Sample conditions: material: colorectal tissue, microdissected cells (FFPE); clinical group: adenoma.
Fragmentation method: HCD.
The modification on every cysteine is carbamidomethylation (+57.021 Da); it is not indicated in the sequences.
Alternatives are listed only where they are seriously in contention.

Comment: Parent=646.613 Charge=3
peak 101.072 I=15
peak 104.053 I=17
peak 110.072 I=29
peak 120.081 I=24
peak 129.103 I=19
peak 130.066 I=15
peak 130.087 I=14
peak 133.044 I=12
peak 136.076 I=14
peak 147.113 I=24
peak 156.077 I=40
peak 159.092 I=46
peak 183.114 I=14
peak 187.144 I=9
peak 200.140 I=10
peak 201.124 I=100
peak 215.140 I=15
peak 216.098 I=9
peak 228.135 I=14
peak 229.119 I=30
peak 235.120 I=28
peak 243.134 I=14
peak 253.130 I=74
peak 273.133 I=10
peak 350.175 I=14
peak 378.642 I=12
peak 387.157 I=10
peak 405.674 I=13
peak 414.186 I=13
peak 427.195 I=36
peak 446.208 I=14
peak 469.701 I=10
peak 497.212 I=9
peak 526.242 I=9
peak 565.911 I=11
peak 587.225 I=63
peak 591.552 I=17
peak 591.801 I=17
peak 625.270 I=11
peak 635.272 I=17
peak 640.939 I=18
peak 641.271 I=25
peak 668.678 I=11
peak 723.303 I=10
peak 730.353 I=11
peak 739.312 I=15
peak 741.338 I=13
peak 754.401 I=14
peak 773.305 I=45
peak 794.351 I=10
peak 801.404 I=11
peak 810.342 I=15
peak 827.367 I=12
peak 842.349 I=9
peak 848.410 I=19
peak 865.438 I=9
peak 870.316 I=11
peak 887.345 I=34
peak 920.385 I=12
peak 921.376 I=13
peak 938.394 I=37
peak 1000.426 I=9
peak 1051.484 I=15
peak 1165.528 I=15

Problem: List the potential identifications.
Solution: DLENHNSQLNWCSSPH
Confidence: almost certain

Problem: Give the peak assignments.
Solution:
| m/z | ion |
|---|---|
| 101.072 | Q immonium |
| 110.072 | H immonium |
| 133.044 | C(cam) immonium |
| 156.077 | y1 |
| 159.092 | W immonium |
| 200.140 | int. LN-CO |
| 201.124 | a2 |
| 215.140 | int. LE-CO |
| 216.098 | int. SQ |
| 228.135 | int. LN |
| 229.119 | b2 |
| 235.120 | y2-H2O |
| 243.134 | int. LE |
| 253.130 | y2 |
| 387.157 | y6^2 |
| 405.674 | b7^2 |
| 427.195 | y4 |
| 469.701 | b8^2 |
| 526.242 | b9^2 |
| 587.225 | y5 |
| 640.939 | p-NH3^3 |
| 641.271 | p-NH3^3 iso1 |
| 723.303 | b6 |
| 773.305 | y6 |
| 810.342 | b7 |
| 870.316 | y7-NH3 |
| 887.345 | y7 |
| 920.385 | b8-H2O |
| 921.376 | b8-NH3 |
| 938.394 | b8 |
| 1000.426 | y8 |
| 1051.484 | b9 |
| 1165.528 | b10 |

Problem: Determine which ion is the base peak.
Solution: That's a2 at m/z 201.124, in other words the first 2 residues (DL), charge 1+, minus CO.

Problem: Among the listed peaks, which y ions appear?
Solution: y1, y2, y4, y5, y6, y7 and y8.